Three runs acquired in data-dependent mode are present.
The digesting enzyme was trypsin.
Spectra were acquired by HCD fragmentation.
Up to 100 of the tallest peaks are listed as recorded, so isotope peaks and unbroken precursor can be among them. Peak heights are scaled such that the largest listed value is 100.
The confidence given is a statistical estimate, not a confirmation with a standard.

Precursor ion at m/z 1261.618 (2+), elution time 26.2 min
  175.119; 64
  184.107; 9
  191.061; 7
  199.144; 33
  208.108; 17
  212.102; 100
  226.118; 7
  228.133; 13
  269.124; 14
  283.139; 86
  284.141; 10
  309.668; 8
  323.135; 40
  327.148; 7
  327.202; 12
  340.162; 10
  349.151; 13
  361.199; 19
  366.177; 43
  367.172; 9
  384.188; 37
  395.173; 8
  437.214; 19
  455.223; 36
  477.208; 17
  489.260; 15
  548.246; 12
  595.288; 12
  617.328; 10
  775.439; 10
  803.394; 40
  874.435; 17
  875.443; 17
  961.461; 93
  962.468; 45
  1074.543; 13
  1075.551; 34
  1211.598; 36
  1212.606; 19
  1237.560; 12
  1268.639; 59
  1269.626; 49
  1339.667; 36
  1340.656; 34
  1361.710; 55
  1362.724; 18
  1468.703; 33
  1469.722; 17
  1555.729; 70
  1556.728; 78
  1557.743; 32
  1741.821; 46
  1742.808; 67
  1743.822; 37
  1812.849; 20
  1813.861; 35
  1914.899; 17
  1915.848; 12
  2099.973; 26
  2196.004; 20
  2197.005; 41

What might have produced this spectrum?
VVQPNATAWSEAGHISAWQQWR
Reliability: very high
Alternatives: none close

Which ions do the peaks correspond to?
y1 175.119
b2 199.144
int PNA 283.139
int PNA isotope 284.141
b3 327.202
int QPN 340.162
y2 361.199
int PNAT 384.188
int PNATA 455.223
y3 489.260
y5 803.394
y6 874.435
y6 isotope 875.443
y7 961.461
y7 isotope 962.468
y8 1074.543
y9 1211.598
y9 isotope 1212.606
y10 1268.639
y11 1339.667
y12 1468.703
y13 1555.729
y13 isotope 1556.728
y13 2nd isotope 1557.743
y14 1741.821
y15 1812.849
y15 isotope 1813.861
y19 2196.004
y19 isotope 2197.005

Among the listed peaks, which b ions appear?
b2 and b3.